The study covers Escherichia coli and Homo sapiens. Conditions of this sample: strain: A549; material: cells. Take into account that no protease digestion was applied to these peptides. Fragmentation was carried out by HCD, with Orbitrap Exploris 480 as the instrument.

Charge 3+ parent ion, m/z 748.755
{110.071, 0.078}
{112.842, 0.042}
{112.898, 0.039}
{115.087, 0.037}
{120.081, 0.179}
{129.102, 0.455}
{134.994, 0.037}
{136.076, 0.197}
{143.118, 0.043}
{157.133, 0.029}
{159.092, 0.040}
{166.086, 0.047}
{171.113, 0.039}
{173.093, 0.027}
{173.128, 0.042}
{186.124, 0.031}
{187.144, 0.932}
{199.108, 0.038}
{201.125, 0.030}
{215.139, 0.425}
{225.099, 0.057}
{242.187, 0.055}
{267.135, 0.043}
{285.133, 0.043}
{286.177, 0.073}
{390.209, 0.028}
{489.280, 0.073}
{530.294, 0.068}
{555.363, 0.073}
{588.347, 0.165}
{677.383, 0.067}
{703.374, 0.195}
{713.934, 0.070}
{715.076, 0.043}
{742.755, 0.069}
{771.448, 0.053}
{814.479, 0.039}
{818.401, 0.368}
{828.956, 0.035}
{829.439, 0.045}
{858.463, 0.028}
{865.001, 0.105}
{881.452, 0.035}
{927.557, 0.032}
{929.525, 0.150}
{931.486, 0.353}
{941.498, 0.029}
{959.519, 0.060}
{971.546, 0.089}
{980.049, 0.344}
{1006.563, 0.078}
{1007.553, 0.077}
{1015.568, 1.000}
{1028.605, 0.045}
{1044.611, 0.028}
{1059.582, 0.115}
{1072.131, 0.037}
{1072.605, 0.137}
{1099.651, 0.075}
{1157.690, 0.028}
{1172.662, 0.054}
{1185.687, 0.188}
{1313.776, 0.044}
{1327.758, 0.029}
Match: TLATETVRSILKIDDVVNTR
ID confidence: 99%
PTMs: none; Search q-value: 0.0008; Species: Homo sapiens; Precursor neutral mass: 2243.243 Da; Order not fixed by the main ion series: V7-S9, N18-R20
Assignments: int(AT) = 173.09; int(TV-CO) = 173.13; a2 = 187.14; int(TV) = 201.13; b2 = 215.14; int(LK) = 242.19; b3 = 286.18; y3 = 390.21; y4 = 489.28; y9(2+) = 530.29; y5 = 588.35; y18(3+) = 677.38; y6 = 703.37; b13(2+) = 713.93; y19(3+) = 715.08; parent-H2O(3+) = 742.76; b14(2+) = 771.45; y14(2+) = 814.48; y7 = 818.40; b15(2+) = 828.96; y15(2+) = 865.00; y16(2+) = 929.53; y8 = 931.49; b9-H2O = 941.50; b9 = 959.52; y17(2+) = 980.05; y18-H2O(2+) = 1006.56; y18(2+) = 1015.57; a10 = 1044.61; y9 = 1059.58; b10 = 1072.61; a11 = 1157.69; y10 = 1172.66; b11 = 1185.69; b12 = 1313.78